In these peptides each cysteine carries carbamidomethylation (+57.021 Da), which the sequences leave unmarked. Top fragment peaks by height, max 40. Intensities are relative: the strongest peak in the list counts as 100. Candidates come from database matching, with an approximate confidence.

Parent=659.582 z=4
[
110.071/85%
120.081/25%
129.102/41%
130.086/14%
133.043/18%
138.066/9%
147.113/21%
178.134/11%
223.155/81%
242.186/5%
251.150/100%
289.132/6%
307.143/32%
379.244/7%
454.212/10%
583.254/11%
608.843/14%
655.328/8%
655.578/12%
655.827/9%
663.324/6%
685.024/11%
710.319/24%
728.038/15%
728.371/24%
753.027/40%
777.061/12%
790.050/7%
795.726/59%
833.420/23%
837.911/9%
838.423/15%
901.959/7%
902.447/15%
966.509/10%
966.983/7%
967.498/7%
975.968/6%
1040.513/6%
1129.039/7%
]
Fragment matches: b2 251.150; imm(H) 110.071; a2 223.155; y21(3+) 795.726; y1-H2O 129.102; y20(3+) 753.027; y2 307.143; imm(F) 120.081; y12(2+) 710.319; b20(3+) M+1 728.371; y22(3+) 833.420; y1 147.113; imm(C(cam)) 133.043; b20(3+) 728.038; y1-NH3 130.086; b11(2+) 608.843; b21(3+) 777.061; parent-NH3(4+) M+1 655.578; y4 583.254; b19(3+) 685.024; y3 454.212; parent-NH3(4+) M+2 655.827; parent-NH3(4+) 655.328; b3 379.244; y20(2+) 1129.039; y17(3+) 663.324; y2-H2O 289.132; int LK 242.186
Candidate peptides:
- HLKPGDRVAIEPGAPRENDEFCK: 90%
Modified residues: only the fixed ones
Intensity explained: 87%
From protein: Sorbitol dehydrogenase (SORD, Q00796)
Location: 85-107
Protein's organism: Homo sapiens
Precursor neutral mass: 2634.299 Da
Stretches of unproven order: P4-D6, R7-E11, P12-D19

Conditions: Sample: Homo sapiens. Sample conditions: method: Q Exactive, LC-MS/MS. The enzyme used for digestion was trypsin. Fragmentation = HCD.